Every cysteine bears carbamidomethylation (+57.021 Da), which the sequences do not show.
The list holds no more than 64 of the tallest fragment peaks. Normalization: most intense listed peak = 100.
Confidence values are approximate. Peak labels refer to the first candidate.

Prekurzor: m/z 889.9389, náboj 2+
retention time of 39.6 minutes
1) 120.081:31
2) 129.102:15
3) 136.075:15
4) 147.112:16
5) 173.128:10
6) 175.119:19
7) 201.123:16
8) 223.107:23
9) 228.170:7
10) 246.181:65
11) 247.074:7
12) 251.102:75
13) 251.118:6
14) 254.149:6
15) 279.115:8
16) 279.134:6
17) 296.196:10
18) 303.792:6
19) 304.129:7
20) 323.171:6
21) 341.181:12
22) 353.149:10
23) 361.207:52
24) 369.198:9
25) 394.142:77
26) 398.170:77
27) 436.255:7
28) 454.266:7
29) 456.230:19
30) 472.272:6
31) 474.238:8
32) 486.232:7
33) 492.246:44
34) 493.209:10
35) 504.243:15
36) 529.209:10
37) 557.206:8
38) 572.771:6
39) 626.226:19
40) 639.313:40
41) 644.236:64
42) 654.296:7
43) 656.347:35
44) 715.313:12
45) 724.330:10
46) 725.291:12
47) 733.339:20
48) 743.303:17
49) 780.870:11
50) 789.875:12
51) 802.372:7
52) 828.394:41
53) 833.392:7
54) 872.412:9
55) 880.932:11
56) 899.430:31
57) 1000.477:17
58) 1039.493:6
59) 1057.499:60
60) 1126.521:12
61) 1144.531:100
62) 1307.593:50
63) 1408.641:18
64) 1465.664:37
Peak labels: 136.075: immonium Y, 173.128: a2, 175.119: y1, 201.123: b2, 223.107: YS-CO internal, 251.102: YS internal, 296.196: b3-H2O, 369.198: y3, 454.266: b5-H2O, 456.230: y4, 472.272: b5, 572.771: y12^2, 639.313: y6-NH3, 654.296: y13^2, 656.347: y6, 724.330: y15-H2O^2, 733.339: y15^2, 780.870: y16-H2O^2, 789.875: y16^2, 828.394: y8, 833.392: y17^2, 880.932: precursor-H2O^2, 899.430: y9, 1000.477: y10, 1039.493: y11-H2O, 1057.499: y11, 1126.521: y12-H2O, 1144.531: y12, 1307.593: y13, 1408.641: y14, 1465.664: y15
Potential peptides: {"LSIGTYSGTAGDSLSGHR": "more likely than not", "LSLGTYSGTAGDSLSGHR": "less likely"}
These differ only by I and L, which have the same mass.
Observed mass: 1777.863 Da

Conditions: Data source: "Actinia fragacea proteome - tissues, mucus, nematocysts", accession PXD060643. Organism of origin: Actinia fragacea. Experimental condition: material: nematocysts; extract: SDT buffer protein extract, trypsin digest. Proteins were subjected to digestion with trypsin. Data were collected on Q Exactive HF.